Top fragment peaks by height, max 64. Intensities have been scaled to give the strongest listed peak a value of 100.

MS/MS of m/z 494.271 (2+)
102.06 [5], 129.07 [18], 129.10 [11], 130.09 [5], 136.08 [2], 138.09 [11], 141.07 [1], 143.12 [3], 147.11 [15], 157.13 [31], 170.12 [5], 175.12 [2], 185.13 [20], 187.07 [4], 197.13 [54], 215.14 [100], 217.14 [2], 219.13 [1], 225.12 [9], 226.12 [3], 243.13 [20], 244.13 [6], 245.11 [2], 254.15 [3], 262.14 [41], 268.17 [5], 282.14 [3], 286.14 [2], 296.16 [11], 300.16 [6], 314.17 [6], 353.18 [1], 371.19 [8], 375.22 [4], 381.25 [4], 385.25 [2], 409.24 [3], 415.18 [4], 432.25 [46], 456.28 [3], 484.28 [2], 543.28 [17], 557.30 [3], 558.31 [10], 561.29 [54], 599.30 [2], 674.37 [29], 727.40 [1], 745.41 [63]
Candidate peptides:
#1 EIALEGIDK (0.99)
PTMs: none
Molecular formula: C43H74N10O16
Monoisotopic mass: 986.5284 Da
Matched intensity: 79%
Bond coverage: 7 of 8
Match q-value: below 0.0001
Measured neutral mass: 986.527 Da
Fragment assignments: {"147.11": "y1", "262.14": "y2", "375.22": "y3", "432.25": "y4", "561.29": "y5", "674.37": "y6", "745.41": "y7", "243.13": "b2", "314.17": "b3", "129.10": "y1-H2O", "130.09": "y1-NH3", "244.13": "y2-H2O", "245.11": "y2-NH3", "543.28": "y5-H2O", "727.40": "y7-H2O", "225.12": "b2-H2O", "296.16": "b3-H2O", "409.24": "b4-H2O", "102.06": "a1", "215.14": "a2", "157.13": "internal IA-CO", "185.13": "internal IA", "187.07": "internal EG", "282.14": "internal LEG-H2O", "286.14": "internal GID", "300.16": "internal LEG", "371.19": "internal ALEG", "415.18": "internal EGID"}

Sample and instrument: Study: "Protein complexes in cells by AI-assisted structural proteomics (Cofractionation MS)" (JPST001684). Organism: Bacillus subtilis subsp. subtilis str. 168. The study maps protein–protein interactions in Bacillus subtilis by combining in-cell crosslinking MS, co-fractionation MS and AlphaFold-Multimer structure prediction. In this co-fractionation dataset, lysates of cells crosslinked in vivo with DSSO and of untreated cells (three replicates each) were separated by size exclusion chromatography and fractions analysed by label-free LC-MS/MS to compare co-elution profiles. The sample: strain: 168. enzyme=trypsin. The measurements were made on Q Exactive.